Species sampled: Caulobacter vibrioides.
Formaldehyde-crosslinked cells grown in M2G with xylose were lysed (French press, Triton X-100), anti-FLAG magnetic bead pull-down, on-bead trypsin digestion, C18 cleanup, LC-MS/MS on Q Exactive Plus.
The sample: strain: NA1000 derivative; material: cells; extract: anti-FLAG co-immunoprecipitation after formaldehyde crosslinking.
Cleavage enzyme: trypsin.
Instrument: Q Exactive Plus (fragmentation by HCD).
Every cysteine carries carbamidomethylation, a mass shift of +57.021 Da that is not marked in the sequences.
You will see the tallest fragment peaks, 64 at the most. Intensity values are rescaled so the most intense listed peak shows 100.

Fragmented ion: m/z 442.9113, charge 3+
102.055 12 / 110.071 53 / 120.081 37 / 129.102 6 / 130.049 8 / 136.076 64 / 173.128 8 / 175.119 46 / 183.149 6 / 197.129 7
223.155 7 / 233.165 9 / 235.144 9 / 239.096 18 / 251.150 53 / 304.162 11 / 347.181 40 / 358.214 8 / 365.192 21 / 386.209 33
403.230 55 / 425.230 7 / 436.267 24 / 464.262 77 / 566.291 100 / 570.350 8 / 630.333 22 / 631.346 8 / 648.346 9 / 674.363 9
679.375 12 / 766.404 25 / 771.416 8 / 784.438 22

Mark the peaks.
y1 = 175.119, y2 = 304.162, y3 = 403.230, y4 = 566.291, y5 = 679.375, y6 = 766.404, b2 = 251.150, b3 = 365.192, b4 = 464.262, b6 = 648.346, b3-H2O = 347.181, b6-H2O = 630.333, a2 = 223.155, a4 = 436.267, int. VP = 197.129, immonium E = 102.055, immonium H = 110.071, immonium Y = 136.076

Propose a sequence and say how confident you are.
1) HLNVPSIYVER (99%)

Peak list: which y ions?
y1, y2, y3, y4, y5 and y6.

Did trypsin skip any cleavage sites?
Count: 0.

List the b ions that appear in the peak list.
b2, b3, b4 and b6.